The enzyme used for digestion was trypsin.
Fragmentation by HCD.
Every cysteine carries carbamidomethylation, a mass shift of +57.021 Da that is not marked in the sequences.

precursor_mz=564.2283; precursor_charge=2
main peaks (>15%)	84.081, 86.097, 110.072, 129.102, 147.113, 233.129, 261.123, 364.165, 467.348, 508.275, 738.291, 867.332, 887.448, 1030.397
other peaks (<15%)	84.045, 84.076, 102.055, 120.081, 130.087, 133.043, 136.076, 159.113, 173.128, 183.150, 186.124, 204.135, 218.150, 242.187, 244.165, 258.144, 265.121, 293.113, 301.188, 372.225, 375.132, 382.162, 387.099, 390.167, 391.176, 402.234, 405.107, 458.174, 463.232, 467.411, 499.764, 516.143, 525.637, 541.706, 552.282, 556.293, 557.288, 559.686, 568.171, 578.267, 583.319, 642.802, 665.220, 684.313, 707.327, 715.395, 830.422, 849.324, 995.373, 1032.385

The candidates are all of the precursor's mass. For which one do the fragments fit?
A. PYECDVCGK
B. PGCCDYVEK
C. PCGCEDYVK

A (PYECDVCGK).

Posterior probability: 0.99
Fragment annotation:
84.045,imm E-H2O
84.081,imm K-NH3
102.055,imm E
129.102,y1-H2O
130.087,y1-NH3
133.043,imm C(cam)
136.076,imm Y
147.113,y1
186.124,y2-H2O
204.135,y2
233.129,a2
261.123,b2
364.165,y3
375.132,int. CDV
387.099,int. ECD-H2O
390.167,b3
405.107,int. ECD
463.232,y4
568.171,int. YECD
578.267,y5
665.220,b5
738.291,y6
849.324,y7-H2O
867.332,y7
1030.397,y8